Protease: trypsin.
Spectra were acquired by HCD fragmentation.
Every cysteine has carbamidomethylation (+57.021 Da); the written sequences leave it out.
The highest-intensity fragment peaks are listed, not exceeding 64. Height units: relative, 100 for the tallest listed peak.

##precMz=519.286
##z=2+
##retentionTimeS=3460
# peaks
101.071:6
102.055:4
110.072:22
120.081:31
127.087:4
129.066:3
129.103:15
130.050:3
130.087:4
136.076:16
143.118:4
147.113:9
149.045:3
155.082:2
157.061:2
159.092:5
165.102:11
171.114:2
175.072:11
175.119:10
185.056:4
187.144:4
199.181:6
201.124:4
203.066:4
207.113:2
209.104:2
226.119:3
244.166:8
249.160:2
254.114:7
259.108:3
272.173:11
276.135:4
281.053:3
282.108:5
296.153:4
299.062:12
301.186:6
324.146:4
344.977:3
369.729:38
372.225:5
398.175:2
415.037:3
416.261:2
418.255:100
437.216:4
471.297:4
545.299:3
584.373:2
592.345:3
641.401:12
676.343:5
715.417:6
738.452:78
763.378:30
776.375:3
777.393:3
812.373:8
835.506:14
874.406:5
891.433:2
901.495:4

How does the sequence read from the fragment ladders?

At charge 2+, a precursor m/z of 519.286 gives a neutral mass of 1036.557 Da.

y series read C-terminus first; origin at water plus a proton (19.018):
y1 147.113: +128.095 = K
y2 244.166: +97.053 = P
y3 301.186: +57.020 = G
y4 372.225: +71.039 = A
y5 471.297: +99.072 = V
y6 584.373: +113.076 = L/I
y7 641.401: +57.028 = G
y8 738.452: +97.051 = P
y9 835.506: +97.054 = P
MH+ minus the last y ion: 202.06 = a gap that could be A + M, or D + S

Partial sequence: [202.06 Da]PPGLVAGPK. L is written for L/I.

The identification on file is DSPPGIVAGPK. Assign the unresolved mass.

202.06 = DS (calculated 202.059)
The peptide's calculated mass is 1036.555 Da.

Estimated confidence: 0.99
Annotated peaks:
- int AG-CO, 101.071
- int PG-CO, 127.087
- int AG, 129.066
- y1-H2O, 129.103
- y1-NH3, 130.087
- int GI-CO, 143.118
- y1, 147.113
- int PG, 155.082
- int GI, 171.114
- a2, 175.072
- b2-H2O, 185.056
- b2, 203.066
- int AGP, 226.119
- y2, 244.166
- b3-H2O, 282.108
- y3, 301.186
- y8++, 369.729
- y4, 372.225
- y9++, 418.255
- y5, 471.297
- y6, 584.373
- y7, 641.401
- y8, 738.452
- y9, 835.506